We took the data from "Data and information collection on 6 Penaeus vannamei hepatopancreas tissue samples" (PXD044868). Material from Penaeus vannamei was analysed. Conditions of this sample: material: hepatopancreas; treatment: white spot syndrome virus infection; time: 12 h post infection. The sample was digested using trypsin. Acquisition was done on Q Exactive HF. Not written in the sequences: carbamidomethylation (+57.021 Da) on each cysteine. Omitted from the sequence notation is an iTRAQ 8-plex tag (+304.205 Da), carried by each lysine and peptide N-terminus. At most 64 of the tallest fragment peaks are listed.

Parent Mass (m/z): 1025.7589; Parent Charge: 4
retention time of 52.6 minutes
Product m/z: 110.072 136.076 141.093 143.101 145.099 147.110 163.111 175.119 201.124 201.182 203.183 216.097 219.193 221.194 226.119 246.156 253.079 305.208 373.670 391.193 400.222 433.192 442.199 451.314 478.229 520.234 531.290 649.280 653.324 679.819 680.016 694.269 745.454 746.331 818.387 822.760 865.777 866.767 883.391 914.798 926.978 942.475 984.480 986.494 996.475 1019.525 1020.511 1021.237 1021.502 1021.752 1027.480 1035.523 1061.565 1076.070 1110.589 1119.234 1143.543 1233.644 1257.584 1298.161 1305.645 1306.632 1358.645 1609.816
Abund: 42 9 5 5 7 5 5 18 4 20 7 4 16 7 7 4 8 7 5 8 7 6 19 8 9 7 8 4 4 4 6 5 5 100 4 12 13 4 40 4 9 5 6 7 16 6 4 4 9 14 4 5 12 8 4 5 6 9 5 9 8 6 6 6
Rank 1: RWEVADEDKDNALSLDEFTNFLHPEESER
Conf.: 99%
Theoretical neutral mass: 4099.0020 Da; Error: +1.1 ppm; Share of listed intensity explained: 69%; From protein: Reticulocalbin-3 (C7M84_022967, A0A3R7PEJ3)
Fragment ions: 110.072 = imm(H) | 175.119 = y1 | 201.124 = int(LS) | 216.097 = int(TN) | 373.670 = y6^2 | 391.193 = y3 | 433.192 = y7-H2O^2 | 442.199 = y7^2 | 520.234 = y4 | 531.290 = b6^2 | 649.280 = y5 | 653.324 = b8^2 | 679.819 = y11^2 | 680.016 = b12^3 | 746.331 = y6 | 822.760 = b16^3 | 865.777 = b17^3 | 883.391 = y7 | 914.798 = b18^3 | 926.978 = b10^2 | 986.494 = b20^3 | 996.475 = y8 | 1019.525 = b12^2 | 1021.502 = p-NH3^4 | 1021.752 = p-NH3^4 iso1 | 1035.523 = b21^3 | 1061.565 = b6 | 1076.070 = b13^2 | 1110.589 = b14-H2O^2 | 1143.543 = y9 | 1233.644 = b16^2 | 1257.584 = y10 | 1298.161 = b17^2 | 1305.645 = b8 | 1358.645 = y11